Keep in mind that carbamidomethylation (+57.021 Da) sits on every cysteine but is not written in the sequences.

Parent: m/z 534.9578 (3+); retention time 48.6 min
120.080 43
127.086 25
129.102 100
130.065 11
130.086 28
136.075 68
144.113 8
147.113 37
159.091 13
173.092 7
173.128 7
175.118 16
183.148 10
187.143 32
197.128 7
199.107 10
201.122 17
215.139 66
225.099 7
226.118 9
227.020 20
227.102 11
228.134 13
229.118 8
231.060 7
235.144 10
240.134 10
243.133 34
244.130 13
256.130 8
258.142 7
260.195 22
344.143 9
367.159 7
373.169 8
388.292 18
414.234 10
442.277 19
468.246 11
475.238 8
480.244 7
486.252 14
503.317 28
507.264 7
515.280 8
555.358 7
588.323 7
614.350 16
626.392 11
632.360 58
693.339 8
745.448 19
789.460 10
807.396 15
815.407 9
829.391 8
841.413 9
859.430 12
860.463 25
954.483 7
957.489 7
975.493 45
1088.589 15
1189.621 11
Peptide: LEK[+43.0058]TIDDLEDKLK [leaning, 65%] or [+43.0058]-LEKTIDDLEDKLK [doubtful, 20%]
Protein: Isoform 2 of Tropomyosin alpha-3 chain (TPM3, P06753-2)
Position in protein: 213-225
Protein's organism: Homo sapiens
Precursor neutral mass: 1601.852 Da
Explained peaks (top candidate): 129.102 y1-18, 215.139 a2, 632.360 y5, 975.493 y8, 147.113 y1, 243.133 b2, 503.317 y4, 130.086 y1-17, 860.463 y7, 260.195 y2, 745.448 y6, 388.292 y3, 201.122 int. ID-28, 614.350 y5-18, 1088.589 y9, 486.252 b8^2+, 244.130 int. DK, 1189.621 y10, 414.234 b3, 199.107 b3-17^2+, 344.143 int. IDD, 515.280 b4, 229.118 int. ID, 373.169 int. EDK, 258.142 b4^2+, 957.489 y8-18, 231.060 int. DD, 954.483 b8-17

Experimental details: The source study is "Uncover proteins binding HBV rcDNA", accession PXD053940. This one is from Homo sapiens. Sample conditions: strain: HepG2-NTCP-K7; material: cell extract; time: 5 min; extract: streptavidin bead pull-down, urea elution. Proteins were cut into peptides with trypsin. Fragmentation by HCD; spectra measured on Orbitrap Exploris 480.